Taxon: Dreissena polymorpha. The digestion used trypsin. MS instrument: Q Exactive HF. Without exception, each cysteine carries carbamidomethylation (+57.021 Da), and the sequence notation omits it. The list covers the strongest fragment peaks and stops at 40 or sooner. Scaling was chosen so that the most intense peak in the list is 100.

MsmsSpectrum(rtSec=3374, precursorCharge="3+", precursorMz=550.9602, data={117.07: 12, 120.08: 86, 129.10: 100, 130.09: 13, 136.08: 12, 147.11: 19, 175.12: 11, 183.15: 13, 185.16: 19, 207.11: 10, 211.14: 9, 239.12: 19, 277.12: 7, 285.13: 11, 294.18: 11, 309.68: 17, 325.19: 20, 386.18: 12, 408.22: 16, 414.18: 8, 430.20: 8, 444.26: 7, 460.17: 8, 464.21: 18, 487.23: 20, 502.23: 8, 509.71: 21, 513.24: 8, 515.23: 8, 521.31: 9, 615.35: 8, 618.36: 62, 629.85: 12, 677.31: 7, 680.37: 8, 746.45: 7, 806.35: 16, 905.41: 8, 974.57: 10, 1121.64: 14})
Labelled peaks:
m/z 147.11: y1 +K
m/z 294.18: y2 +F
m/z 408.22: y3 +N
m/z 521.31: y4 +L
m/z 618.36: y5 +P
m/z 309.68: y5(2+)
m/z 746.45: y6 +K
m/z 974.57: y8 +EV
m/z 1121.64: y9 +F
m/z 629.85: y10(2+) +H
m/z 680.37: y11(2+) +T
m/z 677.31: b6
m/z 806.35: b7 +E
m/z 905.41: b8 +V
m/z 129.10: y1-H2O
m/z 130.09: y1-NH3
m/z 117.07: a2
m/z 183.15: internal-PL-CO
m/z 211.14: internal-PL
m/z 239.12: internal-TH
m/z 277.12: internal-FE
m/z 285.13: internal-HF
m/z 325.19: internal-PLN
m/z 386.18: internal-FTH
m/z 414.18: internal-HFE
m/z 513.24: internal-HFEV
m/z 515.23: internal-THFE
m/z 120.08: immonium F
Rank 1: GSFTHFEVKPLNFK
How sure: firm
Theoretical neutral mass: 1649.8566 Da
Error: +1.3 ppm
Explained intensity: 78%
Backbone bonds with an ion: 11 of 13
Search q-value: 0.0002